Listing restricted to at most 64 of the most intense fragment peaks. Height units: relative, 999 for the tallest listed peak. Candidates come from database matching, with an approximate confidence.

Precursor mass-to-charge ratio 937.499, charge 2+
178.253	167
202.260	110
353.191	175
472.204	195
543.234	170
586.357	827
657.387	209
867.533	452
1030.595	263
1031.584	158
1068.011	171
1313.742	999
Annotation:
- 472.20: b5-H2O
- 543.23: b6-H2O
- 586.36: y6
- 657.39: y7
- 867.53: y9
- 1030.60: y10
- 1313.74: y13
Peptide matches:
  SAETTAPSVYPLAPGTALK (strong)
Molecular formula: C84H136N20O28 | Bond coverage: 5 of 18 | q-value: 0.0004 | Neutral mass: 1872.983 Da

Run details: Conditions of this sample: organism: Saccharomyces cerevisiae. Protease used: trypsin. Fragmentation was done with HCD.